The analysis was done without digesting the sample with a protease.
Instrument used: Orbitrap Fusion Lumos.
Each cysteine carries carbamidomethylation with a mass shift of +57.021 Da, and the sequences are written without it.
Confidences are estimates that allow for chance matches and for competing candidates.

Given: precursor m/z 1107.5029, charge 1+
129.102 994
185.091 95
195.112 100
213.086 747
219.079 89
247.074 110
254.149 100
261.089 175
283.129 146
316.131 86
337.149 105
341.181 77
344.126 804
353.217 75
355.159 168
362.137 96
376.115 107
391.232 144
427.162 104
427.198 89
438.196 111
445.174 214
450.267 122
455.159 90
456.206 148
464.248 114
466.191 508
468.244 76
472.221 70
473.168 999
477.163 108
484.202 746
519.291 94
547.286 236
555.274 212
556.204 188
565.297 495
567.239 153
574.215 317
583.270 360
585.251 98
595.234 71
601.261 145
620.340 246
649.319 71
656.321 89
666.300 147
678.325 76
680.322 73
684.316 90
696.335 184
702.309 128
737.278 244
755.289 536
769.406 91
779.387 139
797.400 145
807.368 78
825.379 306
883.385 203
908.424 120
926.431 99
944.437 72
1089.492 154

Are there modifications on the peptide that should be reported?
Yes. Modification list: cyclisation to pyroglutamate on the N-terminus.

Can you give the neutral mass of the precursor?
1106.496 Da, found by subtracting 1.00728 from the m/z and multiplying the difference by 1.

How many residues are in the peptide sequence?
9 amino acid residues.

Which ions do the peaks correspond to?
283.129  y2 +TY
755.289  y6
883.385  y7 +K
353.217  b3 +[Gln->pyro-Glu]-QIK
450.267  b4 +P
565.297  b5 +D
696.335  b6 +M
825.379  b7 +E
926.431  b8 +T
737.278  y6-H2O
547.286  b5-H2O
678.325  b6-H2O
807.368  b7-H2O
908.424  b8-H2O
1089.492  parent-H2O
341.181  internal-KPD
344.126  internal-PDM
362.137  internal-MET
376.115  internal-DME
472.221  internal-KPDM
473.168  internal-PDME
477.163  internal-DMET
574.215  internal-PDMET

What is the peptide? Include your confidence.
#1 [Gln->pyro-Glu]-QIKPDMETY | 0.99